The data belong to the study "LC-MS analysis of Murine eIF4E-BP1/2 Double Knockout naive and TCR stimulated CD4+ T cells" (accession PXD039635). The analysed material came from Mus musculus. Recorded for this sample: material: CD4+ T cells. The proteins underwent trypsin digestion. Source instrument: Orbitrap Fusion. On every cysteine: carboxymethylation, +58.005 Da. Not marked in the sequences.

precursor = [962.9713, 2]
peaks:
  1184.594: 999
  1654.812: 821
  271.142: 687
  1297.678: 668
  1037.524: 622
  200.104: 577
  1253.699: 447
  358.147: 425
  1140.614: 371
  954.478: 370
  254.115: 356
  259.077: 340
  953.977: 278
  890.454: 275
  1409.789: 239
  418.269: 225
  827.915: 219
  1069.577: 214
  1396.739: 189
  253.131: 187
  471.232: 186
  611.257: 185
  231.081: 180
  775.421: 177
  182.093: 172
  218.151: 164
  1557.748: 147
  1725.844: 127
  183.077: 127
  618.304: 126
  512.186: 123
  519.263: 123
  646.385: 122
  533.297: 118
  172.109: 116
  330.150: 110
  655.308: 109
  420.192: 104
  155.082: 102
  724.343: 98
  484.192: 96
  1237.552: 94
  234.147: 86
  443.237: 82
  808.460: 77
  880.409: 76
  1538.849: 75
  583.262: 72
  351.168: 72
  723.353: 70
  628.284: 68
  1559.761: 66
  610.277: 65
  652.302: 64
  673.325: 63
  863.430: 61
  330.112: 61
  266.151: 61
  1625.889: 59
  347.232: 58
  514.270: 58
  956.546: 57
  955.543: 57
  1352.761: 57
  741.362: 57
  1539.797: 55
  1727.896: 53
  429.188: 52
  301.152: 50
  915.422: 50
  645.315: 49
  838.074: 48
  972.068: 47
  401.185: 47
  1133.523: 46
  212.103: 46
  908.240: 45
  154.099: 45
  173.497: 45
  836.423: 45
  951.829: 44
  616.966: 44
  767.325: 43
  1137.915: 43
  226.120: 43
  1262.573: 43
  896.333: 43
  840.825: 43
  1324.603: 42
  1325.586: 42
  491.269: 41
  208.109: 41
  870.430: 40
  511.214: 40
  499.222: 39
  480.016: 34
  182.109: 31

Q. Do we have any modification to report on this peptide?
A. Modifications to report: none.

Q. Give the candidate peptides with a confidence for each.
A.
1. QAAPCVLFFDELDSIAK, 99%

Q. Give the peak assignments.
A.
m/z 172.109: a2
m/z 182.093: b2-H2O
m/z 183.077: b2-NH3
m/z 200.104: b2
m/z 218.151: y2
m/z 231.081: internal PC-CO
m/z 253.131: b3-H2O
m/z 254.115: b3-NH3
m/z 259.077: internal PC
m/z 271.142: b3
m/z 330.112: internal APC
m/z 351.168: b4-NH3
m/z 358.147: internal PCV
m/z 418.269: y4
m/z 471.232: internal PCVL
m/z 512.186: b5-NH3
m/z 519.263: y9++
m/z 533.297: y5
m/z 610.277: b6-H2O
m/z 611.257: b6-NH3
m/z 618.304: internal PCVLF
m/z 628.284: b6
m/z 646.385: y6
m/z 723.353: b7-H2O
m/z 724.343: b7-NH3
m/z 741.362: b7
m/z 775.421: y7
m/z 827.915: y14++
m/z 863.430: y15++
m/z 870.430: b8-H2O
m/z 890.454: y8
m/z 953.977: p-H2O++
m/z 954.478: p-NH3++
m/z 1037.524: y9
m/z 1184.594: y10
m/z 1297.678: y11
m/z 1396.739: y12
m/z 1557.748: y13
m/z 1654.812: y14
m/z 1725.844: y15

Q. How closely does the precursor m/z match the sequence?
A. With a calculated m/z of 962.9717, the error comes to -0.4 ppm.